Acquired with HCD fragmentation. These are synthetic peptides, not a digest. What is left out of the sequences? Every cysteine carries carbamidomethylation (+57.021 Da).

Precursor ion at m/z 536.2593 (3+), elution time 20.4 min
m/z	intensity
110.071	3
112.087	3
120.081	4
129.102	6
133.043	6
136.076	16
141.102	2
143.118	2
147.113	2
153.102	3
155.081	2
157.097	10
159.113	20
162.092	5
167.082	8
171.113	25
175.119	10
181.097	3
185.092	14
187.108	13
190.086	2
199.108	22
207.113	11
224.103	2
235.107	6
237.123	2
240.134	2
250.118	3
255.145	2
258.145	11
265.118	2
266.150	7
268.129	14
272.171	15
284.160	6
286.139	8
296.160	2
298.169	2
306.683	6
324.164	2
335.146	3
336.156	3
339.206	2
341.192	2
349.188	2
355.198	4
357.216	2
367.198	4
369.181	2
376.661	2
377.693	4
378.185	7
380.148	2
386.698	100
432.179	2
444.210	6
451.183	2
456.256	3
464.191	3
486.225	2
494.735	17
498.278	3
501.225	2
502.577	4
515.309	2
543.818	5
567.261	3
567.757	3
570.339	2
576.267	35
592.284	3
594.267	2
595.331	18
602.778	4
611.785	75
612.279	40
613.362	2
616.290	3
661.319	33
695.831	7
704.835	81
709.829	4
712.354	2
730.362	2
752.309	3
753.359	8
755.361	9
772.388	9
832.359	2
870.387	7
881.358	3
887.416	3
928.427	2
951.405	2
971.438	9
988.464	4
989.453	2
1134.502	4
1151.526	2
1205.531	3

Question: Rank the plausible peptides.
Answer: TPSVAYTDCPSRPR - 99%

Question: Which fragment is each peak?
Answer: 175.119 (y1); 272.171 (y2); 515.309 (y4); 306.683 (y5^2); 772.388 (y6); 386.698 (y6^2); 887.416 (y7); 444.210 (y7^2); 988.464 (y8); 494.735 (y8^2); 1151.526 (y9); 576.267 (y9^2); 611.785 (y10^2); 661.319 (y11^2); 704.835 (y12^2); 753.359 (y13^2); 502.577 (y13^3); 199.108 (b2); 286.139 (b3); 255.145 (y2-NH3); 498.278 (y4-NH3); 595.331 (y5-NH3); 298.169 (y5-NH3^2); 755.361 (y6-NH3); 377.693 (y6-H2O^2); 378.185 (y6-NH3^2); 870.387 (y7-NH3); 971.438 (y8-NH3); 486.225 (y8-NH3^2); 1134.502 (y9-NH3); 567.261 (y9-H2O^2); 567.757 (y9-NH3^2); 1205.531 (y10-NH3); 602.778 (y10-H2O^2); 695.831 (y12-H2O^2); 181.097 (b2-H2O); 268.129 (b3-H2O); 367.198 (b4-H2O); 171.113 (a2); 258.145 (a3); 157.097 (internal-PS-CO); 159.113 (internal-SV-CO); 167.082 (internal-PS-H2O); 185.092 (internal-PS); 187.108 (internal-SV); 207.113 (internal-AY-CO); 235.107 (internal-AY); 237.123 (internal-YT-CO); 265.118 (internal-YT); 266.150 (internal-PSV-H2O); 284.160 (internal-PSV); 336.156 (internal-AYT); 341.192 (internal-PSR); 355.198 (internal-PSVA); 380.148 (internal-YTD); 451.183 (internal-AYTD); 501.225 (internal-CPSR); 112.087 (R-NH3 immonium); 133.043 (C(cam) immonium); 136.076 (Y immonium)